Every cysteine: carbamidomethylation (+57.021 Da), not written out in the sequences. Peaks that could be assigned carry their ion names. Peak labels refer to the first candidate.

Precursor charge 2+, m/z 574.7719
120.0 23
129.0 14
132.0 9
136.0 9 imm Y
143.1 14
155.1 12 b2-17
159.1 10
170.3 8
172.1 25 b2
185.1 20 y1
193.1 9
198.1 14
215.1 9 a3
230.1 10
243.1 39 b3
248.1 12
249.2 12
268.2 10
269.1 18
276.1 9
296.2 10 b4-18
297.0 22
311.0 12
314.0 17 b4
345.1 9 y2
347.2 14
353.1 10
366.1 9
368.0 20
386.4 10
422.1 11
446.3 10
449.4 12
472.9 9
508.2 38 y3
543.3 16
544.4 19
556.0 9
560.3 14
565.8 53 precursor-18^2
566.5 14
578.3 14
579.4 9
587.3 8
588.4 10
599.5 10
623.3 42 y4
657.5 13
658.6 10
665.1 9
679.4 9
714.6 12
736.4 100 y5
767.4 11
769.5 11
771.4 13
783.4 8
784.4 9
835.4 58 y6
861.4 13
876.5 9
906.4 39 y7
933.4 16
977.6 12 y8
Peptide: GNAAVLDYCR(+10.01) (confidence 99%)
Elemental formula: C41[13C]6H75N11[15N]4O16S
Monoisotopic mass: 1147.5320 Da
Mass error: -2.4 ppm
Matched intensity: 46%
Bond coverage: 8 of 9
From protein: ER membrane protein complex subunit 6 (EMC6, Q9BV81)
Position in protein: 21-30
Taxon: Homo sapiens
Observed mass: 1147.529 Da
Order taken from the database: G1-N2

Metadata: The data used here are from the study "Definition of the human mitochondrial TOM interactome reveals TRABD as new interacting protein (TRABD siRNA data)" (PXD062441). The sample derives from Homo sapiens. The sample: strain: HEK293 Flp-In T-REx; material: whole cell lysate; medium: SILAC DMEM high glucose with 10% dialyzed FBS; time: 72 h after siRNA transfection; silac mix: TRABD siRNA versus non-targeting siRNA. The proteins had been digested by trypsin. Instrument: Orbitrap Ascend, HCD. Fragment tolerance: 0.5 m/z.